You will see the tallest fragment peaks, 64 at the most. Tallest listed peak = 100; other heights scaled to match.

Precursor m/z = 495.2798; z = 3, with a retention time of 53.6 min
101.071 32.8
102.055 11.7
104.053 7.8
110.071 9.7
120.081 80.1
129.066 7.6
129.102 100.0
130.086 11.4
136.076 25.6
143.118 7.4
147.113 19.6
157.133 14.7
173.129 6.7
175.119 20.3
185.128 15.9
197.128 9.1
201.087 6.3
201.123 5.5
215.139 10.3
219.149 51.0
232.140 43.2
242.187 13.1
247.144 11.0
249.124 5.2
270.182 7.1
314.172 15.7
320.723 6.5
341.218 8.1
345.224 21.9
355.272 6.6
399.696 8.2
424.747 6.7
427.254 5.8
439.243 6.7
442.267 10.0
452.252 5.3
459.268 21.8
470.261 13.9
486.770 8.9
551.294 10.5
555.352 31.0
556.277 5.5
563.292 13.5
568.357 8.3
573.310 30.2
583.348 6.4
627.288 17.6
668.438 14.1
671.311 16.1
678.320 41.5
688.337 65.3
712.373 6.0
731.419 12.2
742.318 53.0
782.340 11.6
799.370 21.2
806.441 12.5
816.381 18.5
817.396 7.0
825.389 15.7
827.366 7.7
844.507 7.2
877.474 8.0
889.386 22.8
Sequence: IKIAEIQDNNIGR (very high, 99%)
Mods: none
Elemental formula: C63H110N20O21
Theoretical neutral mass: 1482.8154 Da
Precursor mass error: +1.4 ppm
Backbone bonds with an ion: 10 of 12
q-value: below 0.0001
Source protein: Alkyl hydroperoxide reductase C (ahpC, A0A6N2WYC5)
Protein positions: 132-144
Observed mass: 1482.818 Da
Peak labels:
* 101.071 = immonium Q
* 102.055 = immonium E
* 175.119 = y1
* 232.140 = y2
* 242.187 = b2
* 314.172 = int(IAE)
* 345.224 = y3
* 355.272 = b3
* 399.696 = y7-H2O++
* 427.254 = int(IAEI)
* 442.267 = int(KIAE)
* 459.268 = y4
* 555.352 = b5
* 556.277 = y5-NH3
* 573.310 = y5
* 668.438 = b6
* 671.311 = y6-NH3
* 688.337 = y6
* 799.370 = y7-NH3

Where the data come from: enzyme=trypsin. These are HCD spectra acquired on Orbitrap Exploris 480.